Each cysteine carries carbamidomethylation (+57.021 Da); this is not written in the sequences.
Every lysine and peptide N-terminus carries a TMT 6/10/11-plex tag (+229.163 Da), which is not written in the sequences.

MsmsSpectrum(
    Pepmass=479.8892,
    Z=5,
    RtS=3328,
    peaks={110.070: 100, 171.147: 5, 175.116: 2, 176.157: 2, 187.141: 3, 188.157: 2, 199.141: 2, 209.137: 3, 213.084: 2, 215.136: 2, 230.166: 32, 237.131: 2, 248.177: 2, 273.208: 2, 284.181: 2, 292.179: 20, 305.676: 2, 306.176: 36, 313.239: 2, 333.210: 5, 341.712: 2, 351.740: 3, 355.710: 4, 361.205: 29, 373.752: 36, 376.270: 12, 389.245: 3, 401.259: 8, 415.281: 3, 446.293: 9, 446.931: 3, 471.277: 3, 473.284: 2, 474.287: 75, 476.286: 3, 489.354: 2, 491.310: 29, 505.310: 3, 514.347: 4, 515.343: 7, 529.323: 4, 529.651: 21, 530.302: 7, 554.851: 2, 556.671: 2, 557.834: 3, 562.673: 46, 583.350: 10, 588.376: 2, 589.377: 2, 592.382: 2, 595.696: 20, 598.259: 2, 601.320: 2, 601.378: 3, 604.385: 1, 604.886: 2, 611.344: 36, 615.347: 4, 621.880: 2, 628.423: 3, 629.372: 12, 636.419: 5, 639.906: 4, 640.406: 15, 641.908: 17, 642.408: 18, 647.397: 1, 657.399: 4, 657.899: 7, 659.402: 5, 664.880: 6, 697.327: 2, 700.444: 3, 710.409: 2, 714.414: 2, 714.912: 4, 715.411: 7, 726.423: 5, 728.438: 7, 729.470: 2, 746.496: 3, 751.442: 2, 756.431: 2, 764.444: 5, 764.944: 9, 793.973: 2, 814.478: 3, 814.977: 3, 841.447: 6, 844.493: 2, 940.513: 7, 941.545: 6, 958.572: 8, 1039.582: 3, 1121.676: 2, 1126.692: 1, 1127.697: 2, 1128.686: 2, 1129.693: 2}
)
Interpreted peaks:
ion	m/z
y1 +K	376.270
y4 +TLR	746.496
y4++	373.752
y6 +PD	958.572
y7++ +V	529.323
y9+++ +GK	491.310
y10++ +D	793.973
y10+++	529.651
y11+++ +V	562.673
y12+++ +V	595.696
b1 +M	361.205
b2 +L	474.287
b3 +H	611.344
b3++	306.176
b4 +V	710.409
b4++	355.710
b8+++	446.931
y2-NH3	515.343
y3-NH3	628.423
y4-NH3	729.470
y5-NH3	844.493
y6-NH3	941.545
y6-NH3++	471.277
a1	333.210
a2	446.293
a3	583.350
p-H2O^5	476.286
int VV-CO	171.147
int TL-CO	187.141
int VV	199.141
int HV-CO	209.137
int PD	213.084
int TL	215.136
int HV	237.131
int GK	415.281
int GKV	514.347
int DGK	530.302
int VDGK	629.372
H immonium	110.070
whole tag	230.166
Candidates:
#1 MLHVVDGKVPDTLRK (0.99)
Mods: only the fixed ones; Share of listed intensity explained: 71%; Cleavages seen: 10 of 14; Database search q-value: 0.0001; Source protein: Ubiquitin carboxyl-terminal hydrolase 32 (Usp32, F8VPZ3); Measured neutral mass: 2394.410 Da; Stretches of unproven order: G7-K8, P10-D11, T12-R14

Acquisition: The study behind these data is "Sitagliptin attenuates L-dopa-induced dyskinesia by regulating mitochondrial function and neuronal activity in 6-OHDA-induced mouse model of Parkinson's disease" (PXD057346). Sample from Mus musculus. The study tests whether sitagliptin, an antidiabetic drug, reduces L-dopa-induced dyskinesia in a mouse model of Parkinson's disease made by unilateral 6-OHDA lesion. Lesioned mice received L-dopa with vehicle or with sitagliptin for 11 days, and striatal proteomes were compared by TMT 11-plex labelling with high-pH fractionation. Striatal proteins digested on S-Trap with trypsin/LysC, TMT 11-plex labelled, pooled, high-pH reversed-phase fractionated into 24 fractions; nanoLC on C18 with Orbitrap Exploris 240 plus FAIMS Pro (CV -45/-60), HCD MS/MS. The protease used was trypsin. The instrument was Orbitrap Exploris 240, and the fragmentation method was HCD.